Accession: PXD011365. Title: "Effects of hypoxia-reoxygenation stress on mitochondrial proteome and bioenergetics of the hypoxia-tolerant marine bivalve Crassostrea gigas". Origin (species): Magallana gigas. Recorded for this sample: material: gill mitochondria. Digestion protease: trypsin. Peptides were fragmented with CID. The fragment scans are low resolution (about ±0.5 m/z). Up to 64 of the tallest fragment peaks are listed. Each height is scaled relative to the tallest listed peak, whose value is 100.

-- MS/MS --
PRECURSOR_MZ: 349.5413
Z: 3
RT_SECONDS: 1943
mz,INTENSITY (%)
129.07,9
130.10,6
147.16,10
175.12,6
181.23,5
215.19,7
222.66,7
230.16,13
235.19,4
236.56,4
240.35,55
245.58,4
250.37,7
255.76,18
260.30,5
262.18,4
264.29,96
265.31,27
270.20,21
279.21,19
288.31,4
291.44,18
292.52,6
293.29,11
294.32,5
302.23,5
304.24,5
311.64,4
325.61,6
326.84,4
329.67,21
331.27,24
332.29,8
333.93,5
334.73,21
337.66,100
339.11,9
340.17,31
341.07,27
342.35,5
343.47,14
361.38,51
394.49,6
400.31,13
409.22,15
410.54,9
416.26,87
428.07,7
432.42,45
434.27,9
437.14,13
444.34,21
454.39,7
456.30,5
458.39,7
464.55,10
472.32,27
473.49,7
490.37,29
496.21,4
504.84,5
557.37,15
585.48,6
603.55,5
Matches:
1) TKVDLETLK - confident, 99%
Calculated monoisotopic mass: 1045.6019 Da | Explained intensity: 22% | Bonds covered: 6 of 8 | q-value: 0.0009 | Neutral mass: 1045.602 Da | Residues the ladder does not order: T1-K2, V3-D4
Peaks accounted for: y(3)+ = 361.38 | y(4)+ = 490.37 | b(5)-H2O++ = 270.20 | b(4)+ = 444.34 | b(6)-H2O++ = 334.73 | b(5)++ = 279.21 | y(7)++ = 409.22 | b(5)+ = 557.37 | b(2)+ = 230.16 | y(1)+ = 147.16 | b(4)++ = 222.66 | y(2)+ = 260.30 | y(5)++ = 302.23 | y(5)+ = 603.55